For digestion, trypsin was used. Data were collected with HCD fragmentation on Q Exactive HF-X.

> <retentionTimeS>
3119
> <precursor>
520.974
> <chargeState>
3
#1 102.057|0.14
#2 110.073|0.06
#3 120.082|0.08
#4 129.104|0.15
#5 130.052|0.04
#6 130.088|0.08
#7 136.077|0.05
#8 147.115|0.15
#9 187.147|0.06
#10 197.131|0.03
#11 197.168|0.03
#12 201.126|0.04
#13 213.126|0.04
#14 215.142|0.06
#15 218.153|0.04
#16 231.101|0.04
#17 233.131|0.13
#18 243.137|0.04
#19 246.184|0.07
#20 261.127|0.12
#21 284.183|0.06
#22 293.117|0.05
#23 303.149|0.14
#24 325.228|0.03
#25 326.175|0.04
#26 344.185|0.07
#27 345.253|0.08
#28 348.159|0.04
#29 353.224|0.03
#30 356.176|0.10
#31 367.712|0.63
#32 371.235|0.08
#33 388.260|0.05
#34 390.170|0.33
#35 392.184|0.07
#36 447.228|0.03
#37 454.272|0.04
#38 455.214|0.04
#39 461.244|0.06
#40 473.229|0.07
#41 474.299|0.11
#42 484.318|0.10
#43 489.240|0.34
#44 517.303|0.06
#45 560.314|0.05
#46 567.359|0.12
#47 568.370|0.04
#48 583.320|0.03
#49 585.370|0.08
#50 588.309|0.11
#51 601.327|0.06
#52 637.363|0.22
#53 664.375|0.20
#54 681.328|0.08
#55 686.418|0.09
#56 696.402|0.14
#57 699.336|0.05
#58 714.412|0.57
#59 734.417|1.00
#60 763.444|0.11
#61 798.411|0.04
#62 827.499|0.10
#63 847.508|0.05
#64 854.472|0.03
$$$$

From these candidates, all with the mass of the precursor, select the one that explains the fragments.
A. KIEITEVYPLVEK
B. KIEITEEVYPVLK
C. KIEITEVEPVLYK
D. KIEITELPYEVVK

Option D: KIEITELPYEVVK. Matched b and y ions by option: 6 for A, 6 for B, 6 for C and 13 for D.

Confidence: 99%
Peak assignments:
* 734.417 = y6
* 367.712 = y6++
* 714.412 = b6
* 489.240 = int PYEV
* 390.170 = int PYE
* 637.363 = y5
* 147.115 = y1
* 129.104 = y1-H2O
* 102.057 = imm E
* 696.402 = b6-H2O
* 233.131 = int PY-CO
* 567.359 = b5-H2O
* 261.127 = int PY
* 474.299 = y4
* 588.309 = int PYEVV
* 484.318 = b4
* 827.499 = b7
* 686.418 = a6
* 130.088 = y1-NH3
* 371.235 = b3
* 345.253 = y3
* 585.370 = b5
* 344.185 = int EIT
* 473.229 = int EITE
* 246.184 = y2
* 392.184 = int YEV
* 187.147 = int IT-CO
* 284.183 = b5-H2O++
* 215.142 = int IT
* 293.117 = int YE
* 136.077 = imm Y
* 847.508 = y7
* 231.101 = int TE
* 326.175 = int EIT-H2O
* 243.137 = int IE
* 353.224 = b3-H2O
* 197.131 = int IT-H2O
Probably co-isolated: EKADPASVVFEAVAK, charge 3, m/z 520.95; its peaks: y2 218.153, y4 388.260, y5 517.303, y6 664.375, b7 699.336, y7 763.444, b8 798.411